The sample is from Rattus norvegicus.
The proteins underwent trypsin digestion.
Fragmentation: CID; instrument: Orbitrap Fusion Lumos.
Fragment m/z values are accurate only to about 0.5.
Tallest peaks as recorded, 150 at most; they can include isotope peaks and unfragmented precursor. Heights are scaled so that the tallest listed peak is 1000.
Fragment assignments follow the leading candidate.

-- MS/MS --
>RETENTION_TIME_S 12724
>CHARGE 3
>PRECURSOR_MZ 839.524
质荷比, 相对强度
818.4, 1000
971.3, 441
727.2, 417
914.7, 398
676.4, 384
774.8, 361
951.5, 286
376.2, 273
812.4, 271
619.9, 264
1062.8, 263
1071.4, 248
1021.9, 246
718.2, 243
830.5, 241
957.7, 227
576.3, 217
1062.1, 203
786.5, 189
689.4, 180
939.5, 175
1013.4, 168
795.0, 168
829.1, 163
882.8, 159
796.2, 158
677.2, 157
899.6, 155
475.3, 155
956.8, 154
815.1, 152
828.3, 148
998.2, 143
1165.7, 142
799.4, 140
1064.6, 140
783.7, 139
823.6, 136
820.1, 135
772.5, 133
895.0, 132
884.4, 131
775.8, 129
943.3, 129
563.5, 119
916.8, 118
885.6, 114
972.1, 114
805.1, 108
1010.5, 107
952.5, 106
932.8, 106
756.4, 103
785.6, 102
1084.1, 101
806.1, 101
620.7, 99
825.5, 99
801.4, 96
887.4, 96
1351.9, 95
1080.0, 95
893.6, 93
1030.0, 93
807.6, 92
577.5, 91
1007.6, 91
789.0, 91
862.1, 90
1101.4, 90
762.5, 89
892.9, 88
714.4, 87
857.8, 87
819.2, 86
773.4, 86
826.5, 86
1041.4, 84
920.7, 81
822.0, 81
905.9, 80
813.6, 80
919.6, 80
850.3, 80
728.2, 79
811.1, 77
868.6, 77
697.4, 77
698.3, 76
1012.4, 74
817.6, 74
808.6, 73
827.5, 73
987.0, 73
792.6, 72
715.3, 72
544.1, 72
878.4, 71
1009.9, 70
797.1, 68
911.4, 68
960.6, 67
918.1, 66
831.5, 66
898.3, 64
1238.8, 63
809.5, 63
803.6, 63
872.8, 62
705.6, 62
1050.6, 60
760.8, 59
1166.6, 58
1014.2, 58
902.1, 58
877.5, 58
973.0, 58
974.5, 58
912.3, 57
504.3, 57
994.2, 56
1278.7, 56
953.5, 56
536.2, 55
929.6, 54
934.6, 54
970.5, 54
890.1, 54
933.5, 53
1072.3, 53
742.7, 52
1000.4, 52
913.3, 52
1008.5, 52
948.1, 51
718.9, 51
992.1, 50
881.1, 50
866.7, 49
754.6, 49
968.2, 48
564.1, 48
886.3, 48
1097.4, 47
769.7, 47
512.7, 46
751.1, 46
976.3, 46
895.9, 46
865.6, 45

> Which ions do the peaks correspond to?
376.2 = y1, 475.3 = y2, 563.5 = b7++, 576.3 = y3, 577.5 = y3 isotope, 619.9 = b8++, 676.4 = b9++, 689.4 = y4, 727.2 = b10++, 783.7 = b11++, 799.4 = b3, 818.4 = y5-H2O, 914.7 = b13++, 951.5 = y6, 952.5 = y6 isotope, 971.3 = b14++, 1064.6 = y7, 1071.4 = b16++, 1165.7 = y8, 1166.6 = y8 isotope, 1238.8 = b8, 1278.7 = y9, 1351.9 = b9

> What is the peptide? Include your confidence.
(tmt)-VK(tmt)IPAGTILTLDM(ox)LTVK(tmt)
Confidence: very strong

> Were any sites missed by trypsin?
1, on the C-terminal side of K2.

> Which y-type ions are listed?
y1, y2, y3, y4, y6, y7, y8 and y9.

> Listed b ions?
b3, b7, b8, b9, b10, b11, b13, b14 and b16.